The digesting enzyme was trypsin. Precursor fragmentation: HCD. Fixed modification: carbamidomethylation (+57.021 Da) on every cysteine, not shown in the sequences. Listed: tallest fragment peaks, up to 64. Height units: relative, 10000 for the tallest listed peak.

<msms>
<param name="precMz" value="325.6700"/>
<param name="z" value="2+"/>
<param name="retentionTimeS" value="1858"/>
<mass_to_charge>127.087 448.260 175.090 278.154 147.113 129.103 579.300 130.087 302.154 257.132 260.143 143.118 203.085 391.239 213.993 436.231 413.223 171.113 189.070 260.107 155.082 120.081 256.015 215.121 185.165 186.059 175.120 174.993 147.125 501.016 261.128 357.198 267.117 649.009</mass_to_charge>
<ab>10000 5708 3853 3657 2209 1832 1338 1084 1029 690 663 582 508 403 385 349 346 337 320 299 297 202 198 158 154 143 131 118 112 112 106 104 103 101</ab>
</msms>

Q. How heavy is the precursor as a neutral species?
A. That works out to 649.325 Da: (m/z − 1.00728) × 2.

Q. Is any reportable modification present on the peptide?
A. No.

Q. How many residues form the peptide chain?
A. Length: 6 residues.

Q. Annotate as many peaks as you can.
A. 129.103 = y1-H2O | 130.087 = y1-NH3 | 143.118 = int(GL-CO) | 147.113 = y1 | 171.113 = int(GL) | 175.090 = a2 | 189.070 = int(MG) | 203.085 = b2 | 260.107 = b3 | 260.143 = y2-H2O | 261.128 = y2-NH3 | 278.154 = y2 | 302.154 = int(MGL) | 391.239 = y3 | 448.260 = y4 | 579.300 = y5

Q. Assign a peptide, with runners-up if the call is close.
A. AMGLMK
Match confidence: 0.90

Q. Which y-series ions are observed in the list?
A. y1, y2, y3, y4 and y5.

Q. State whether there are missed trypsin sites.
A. The peptide contains none.

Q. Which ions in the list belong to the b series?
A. b2 and b3.

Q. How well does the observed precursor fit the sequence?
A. Since the calculated m/z is 325.6718, the error works out to -5.7 ppm.